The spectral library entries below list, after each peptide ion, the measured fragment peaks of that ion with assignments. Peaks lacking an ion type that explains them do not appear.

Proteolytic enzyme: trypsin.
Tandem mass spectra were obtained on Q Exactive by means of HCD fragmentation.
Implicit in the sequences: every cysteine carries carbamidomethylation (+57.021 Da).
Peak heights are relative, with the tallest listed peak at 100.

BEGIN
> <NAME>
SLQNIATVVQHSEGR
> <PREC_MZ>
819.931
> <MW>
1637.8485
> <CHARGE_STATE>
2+
101.071 : 21 (Q immonium)
110.072 : 19 (H immonium)
173.129 : 13 (a(2))
175.119 : 3 (y(1))
201.123 : 14 (b(2))
225.099 : 3 (int HS)
232.141 : 8 (y(2))
243.109 : 20 (int QN)
311.174 : 3 (b(3)-H2O)
329.181 : 17 (b(3))
356.194 : 8 (int LQN)
426.200 : 5 (b(4)-NH3)
443.224 : 32 (b(4))
448.220 : 11 (y(4))
528.312 : 3 (a(5))
539.287 : 8 (b(5)-NH3)
556.310 : 17 (b(5))
585.276 : 16 (y(5))
713.335 : 17 (y(6))
719.874 : 9 (y(13)²⁺)
811.426 : 19 (parent-NH3²⁺)
812.403 : 37 (y(7))
911.466 : 20 (y(8))
1012.520 : 44 (y(9))
1065.550 : 4 (y(10)-H2O)
1066.526 : 6 (y(10)-NH3)
1083.556 : 100 (y(10))
1196.640 : 13 (y(11))
1310.677 : 21 (y(12))
END
Assignment confidence: 99%

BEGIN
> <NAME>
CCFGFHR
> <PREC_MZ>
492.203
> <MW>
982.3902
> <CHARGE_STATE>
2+
110.072 : 23 (H immonium)
112.087 : 5 (R-NH3 immonium)
120.081 : 36 (F immonium)
133.043 : 45 (a(1))
158.093 : 6 (y(1)-NH3)
175.119 : 55 (y(1))
293.075 : 11 (a(2))
295.151 : 5 (y(2)-NH3)
312.179 : 21 (y(2))
321.069 : 25 (b(2))
332.170 : 2 (y(5)²⁺)
403.677 : 4 (y(6)-NH3²⁺)
412.186 : 5 (y(6)²⁺)
459.246 : 13 (y(3))
468.135 : 7 (b(3))
483.199 : 11 (parent-H2O²⁺)
483.687 : 13 (parent-NH3²⁺)
499.243 : 5 (y(4)-NH3)
516.269 : 65 (y(4))
646.311 : 7 (y(5)-NH3)
663.337 : 100 (y(5))
806.340 : 5 (y(6)-NH3)
823.367 : 25 (y(6))
END
Assignment confidence: 99%

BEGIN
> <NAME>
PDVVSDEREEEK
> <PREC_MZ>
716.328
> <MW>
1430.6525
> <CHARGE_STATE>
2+
129.103 : 32 (y(1)-H2O)
130.086 : 20 (y(1)-NH3)
147.113 : 30 (y(1))
185.092 : 11 (a(2))
213.088 : 100 (b(2))
258.145 : 12 (y(2)-H2O)
276.157 : 32 (y(2))
312.156 : 89 (b(3))
411.226 : 19 (b(4))
431.177 : 93 (int VSDE)
610.293 : 35 (y(10)²⁺)
707.325 : 11 (parent-H2O²⁺)
819.388 : 23 (y(6))
898.409 : 24 (b(8))
934.415 : 9 (y(7))
1021.450 : 73 (y(8))
1120.520 : 54 (y(9))
1156.513 : 20 (b(10))
1219.579 : 13 (y(10))
1285.565 : 9 (b(11))
1334.582 : 17 (y(11))
END
Assignment confidence: 90%

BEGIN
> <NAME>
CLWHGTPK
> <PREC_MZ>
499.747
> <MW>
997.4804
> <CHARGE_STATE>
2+
110.072 : 29 (H immonium)
129.103 : 40 (y(1)-H2O)
130.087 : 15 (y(1)-NH3)
133.043 : 21 (a(1))
147.113 : 34 (y(1))
159.093 : 29 (W immonium)
226.157 : 13 (y(2)-H2O)
244.166 : 73 (y(2))
246.127 : 100 (a(2))
274.123 : 28 (b(2))
296.134 : 14 (int HGT)
384.229 : 19 (y(4)-H2O)
402.236 : 11 (y(4))
482.218 : 14 (int WHGT)
490.745 : 14 (parent-H2O²⁺)
491.247 : 14 (parent-H2O²⁺+i)
539.298 : 24 (y(5))
707.365 : 11 (y(6)-H2O)
725.375 : 55 (y(6))
755.337 : 19 (b(6))
END
Assignment confidence: 98%